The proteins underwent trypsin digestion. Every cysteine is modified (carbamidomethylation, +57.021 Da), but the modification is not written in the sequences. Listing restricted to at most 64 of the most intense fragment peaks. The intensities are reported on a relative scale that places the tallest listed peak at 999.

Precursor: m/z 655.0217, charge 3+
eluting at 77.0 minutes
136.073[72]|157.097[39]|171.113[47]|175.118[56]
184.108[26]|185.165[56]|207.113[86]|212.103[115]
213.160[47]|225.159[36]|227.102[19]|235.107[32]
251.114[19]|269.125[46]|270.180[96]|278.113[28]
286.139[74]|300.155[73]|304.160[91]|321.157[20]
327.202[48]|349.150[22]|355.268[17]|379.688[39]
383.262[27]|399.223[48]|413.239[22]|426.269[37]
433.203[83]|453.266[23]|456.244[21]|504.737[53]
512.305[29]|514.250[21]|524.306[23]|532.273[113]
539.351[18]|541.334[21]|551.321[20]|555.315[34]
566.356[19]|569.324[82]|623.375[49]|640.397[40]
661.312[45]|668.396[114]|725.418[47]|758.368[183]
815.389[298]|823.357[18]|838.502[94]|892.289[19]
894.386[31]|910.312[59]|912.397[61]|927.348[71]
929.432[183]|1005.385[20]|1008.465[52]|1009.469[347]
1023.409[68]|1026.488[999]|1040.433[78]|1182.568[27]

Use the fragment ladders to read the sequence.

Precursor: m/z 655.0217; charge: 3+; neutral mass: 1962.043 Da.

For the y series, read from the C-terminus and start from water plus a proton (19.018):
y1 175.118: +156.100 = R
y2 304.160: +129.042 = E
y3 433.203: +129.043 = E
y4 532.273: +99.070 = V
y5 661.312: +129.039 = E
y6 758.368: +97.056 = P
y7 815.389: +57.021 = G
y8 929.432: +114.043 = N
y9 1026.488: +97.056 = P
y11 1182.568: +156.080 = maybe G + V; order not shown
MH+ exceeds the last y ion by 780.48, corresponding to unidentified residues

b ladder from the N-terminus, baseline proton = 1.007:
b 157.097: +156.090 = maybe R, or G + V; order not shown
b 286.139: +129.042 = E
b 399.223: +113.084 = L/I
b 512.305: +113.082 = L/I
b 569.324: +57.019 = G
b 668.396: +99.072 = V
b 838.502: +170.106 = maybe A + V, or G + L/I; order not shown

Joining the ladders at b 668.396 and y 1182.568: 113.09 = L/I
Joining the ladders at b 838.502 and y 1182.568: 57.01 = G
Joining the ladders at b 838.502 and y 1026.488: 99.07 = V

Together the steps give [156.090]ELLGVLGVPNGPEVEER, with each open stretch written as its mass. Any L could be I.

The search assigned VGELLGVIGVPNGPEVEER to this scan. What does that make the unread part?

156.090 = VG (calculated 156.090)
Calculated mass 1962.042 Da; observed 1962.043 Da.

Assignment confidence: confident
Peak labels:
157.10  b(2)
171.11  LG internal
175.12  y(1)
184.11  PN-CO internal
185.17  VI-CO internal
212.10  PN internal
213.16  VI internal
227.10  PE internal
269.13  PNG internal
270.18  LGV internal
286.14  b(3)
300.16  GEL internal
304.16  y(2)
327.20  GVIG internal
379.69  y(6)^2+
383.26  LLGV internal
399.22  b(4)
413.24  GELL internal
433.20  y(3)
504.74  y(9)-H2O^2+
512.31  b(5)
532.27  y(4)
541.33  a(6)
551.32  b(6)-H2O
569.32  b(6)
661.31  y(5)
668.40  b(7)
758.37  y(6)
815.39  y(7)
838.50  b(9)
912.40  y(8)-NH3
929.43  y(8)
1008.47  y(9)-H2O
1026.49  y(9)
1182.57  y(11)